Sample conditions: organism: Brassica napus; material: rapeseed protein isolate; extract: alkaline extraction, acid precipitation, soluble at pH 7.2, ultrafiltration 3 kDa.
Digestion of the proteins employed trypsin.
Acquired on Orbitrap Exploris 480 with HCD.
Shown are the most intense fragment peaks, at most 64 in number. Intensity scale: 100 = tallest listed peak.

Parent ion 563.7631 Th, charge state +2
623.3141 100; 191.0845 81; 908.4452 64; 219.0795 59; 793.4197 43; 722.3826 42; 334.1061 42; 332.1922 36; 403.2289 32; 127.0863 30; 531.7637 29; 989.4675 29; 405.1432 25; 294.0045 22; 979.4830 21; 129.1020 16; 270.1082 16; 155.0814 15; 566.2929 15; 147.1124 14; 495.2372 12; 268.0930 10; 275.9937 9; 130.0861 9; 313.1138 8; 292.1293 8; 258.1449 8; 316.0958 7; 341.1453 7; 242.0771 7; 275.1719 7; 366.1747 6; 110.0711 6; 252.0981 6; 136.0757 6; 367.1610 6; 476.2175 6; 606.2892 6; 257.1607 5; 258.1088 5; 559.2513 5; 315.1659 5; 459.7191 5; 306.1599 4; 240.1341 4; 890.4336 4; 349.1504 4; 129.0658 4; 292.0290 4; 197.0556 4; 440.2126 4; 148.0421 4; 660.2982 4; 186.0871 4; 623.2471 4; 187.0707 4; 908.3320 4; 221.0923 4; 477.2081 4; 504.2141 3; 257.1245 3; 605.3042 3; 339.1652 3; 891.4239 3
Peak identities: 623.3141 y6 | 191.0845 a2 | 908.4452 y9 | 219.0795 b2 | 793.4197 y8 | 722.3826 y7 | 334.1061 b3 | 332.1922 y3 | 403.2289 y4 | 531.7637 prec-CH4SO(2+) | 405.1432 b4 | 979.4830 y10 | 129.1020 y1-H2O | 270.1082 b3-CH4SO | 155.0814 b2-CH4SO | 566.2929 y5 | 147.1124 y1 | 130.0861 y1-NH3 | 292.1293 internal GYA | 258.1449 y2-NH3 | 316.0958 b3-H2O | 341.1453 b4-CH4SO | 275.1719 y2 | 136.0757 immonium Y | 476.2175 a5 | 606.2892 y6-NH3 | 257.1607 y2-H2O | 258.1088 internal ADA | 315.1659 y3-NH3 | 890.4336 y9-H2O | 349.1504 internal GYAG | 129.0658 internal AG | 440.2126 b5-CH4SO | 660.2982 b7-CH4SO | 186.0871 internal GQ | 187.0707 internal AD | 221.0923 internal GY | 504.2141 b5 | 257.1245 internal AGQ | 891.4239 y9-NH3
Peptide: M[+15.9949]ADAVGYAGQK
Probability: 99%
Modified residues: oxidation on M1; Matched intensity: 79%; Backbone bonds with an ion: 10 of 10; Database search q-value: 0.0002; Neutral mass: 1125.512 Da